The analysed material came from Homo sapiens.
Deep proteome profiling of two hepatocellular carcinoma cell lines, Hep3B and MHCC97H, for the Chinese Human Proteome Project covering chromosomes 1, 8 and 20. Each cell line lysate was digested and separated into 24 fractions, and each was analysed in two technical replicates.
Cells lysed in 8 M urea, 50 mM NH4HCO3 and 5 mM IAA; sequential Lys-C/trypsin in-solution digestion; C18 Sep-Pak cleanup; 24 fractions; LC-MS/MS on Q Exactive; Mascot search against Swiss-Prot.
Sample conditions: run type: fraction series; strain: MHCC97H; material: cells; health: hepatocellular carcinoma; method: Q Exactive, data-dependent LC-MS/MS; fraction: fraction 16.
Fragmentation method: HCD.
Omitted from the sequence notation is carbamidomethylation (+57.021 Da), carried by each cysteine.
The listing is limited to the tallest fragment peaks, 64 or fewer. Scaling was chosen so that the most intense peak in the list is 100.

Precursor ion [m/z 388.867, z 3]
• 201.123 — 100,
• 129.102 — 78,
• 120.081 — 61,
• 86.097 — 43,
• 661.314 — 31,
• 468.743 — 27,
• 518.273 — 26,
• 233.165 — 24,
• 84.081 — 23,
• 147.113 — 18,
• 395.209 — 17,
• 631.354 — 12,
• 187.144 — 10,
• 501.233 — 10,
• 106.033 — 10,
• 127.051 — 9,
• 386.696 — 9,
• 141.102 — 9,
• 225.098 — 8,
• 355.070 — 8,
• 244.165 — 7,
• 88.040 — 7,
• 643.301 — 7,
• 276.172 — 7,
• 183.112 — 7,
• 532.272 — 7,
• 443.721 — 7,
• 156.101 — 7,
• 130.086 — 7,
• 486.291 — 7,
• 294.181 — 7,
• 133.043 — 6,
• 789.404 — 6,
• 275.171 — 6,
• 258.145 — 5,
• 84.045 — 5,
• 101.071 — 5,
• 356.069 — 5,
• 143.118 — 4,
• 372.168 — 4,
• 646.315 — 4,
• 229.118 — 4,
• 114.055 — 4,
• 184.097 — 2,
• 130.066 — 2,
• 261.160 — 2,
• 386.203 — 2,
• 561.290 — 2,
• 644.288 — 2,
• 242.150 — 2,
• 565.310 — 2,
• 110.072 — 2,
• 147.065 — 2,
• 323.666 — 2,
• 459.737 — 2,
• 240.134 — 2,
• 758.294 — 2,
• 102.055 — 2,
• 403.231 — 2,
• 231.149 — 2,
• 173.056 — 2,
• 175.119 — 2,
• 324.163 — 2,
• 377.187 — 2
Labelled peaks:
147.113 y1 +K
275.171 y2 +Q
403.231 y3 +Q
532.272 y4 +E
661.314 y5 +E
789.404 y6 +K
395.209 y6^2
468.743 y7^2 +F
229.118 b2 +DI
129.102 y1-H2O
130.086 y1-NH3
258.145 y2-NH3
386.203 y3-NH3
643.301 y5-H2O
644.288 y5-NH3
386.696 y6-NH3^2
459.737 y7-H2O^2
501.233 b8-NH3^2
88.040 a1
201.123 a2
233.165 internal IF-CO
261.160 internal IF
276.172 internal FK
84.045 imm. E-H2O
84.081 imm. K-NH3
86.097 imm. L/I
101.071 imm. Q
102.055 imm. E
120.081 imm. F
Interpretation: DIFKEEQQK, firm
Calculated monoisotopic mass: 1163.5823 Da
Intensity explained: 73%
Bonds covered: 7 of 8
Species: Homo sapiens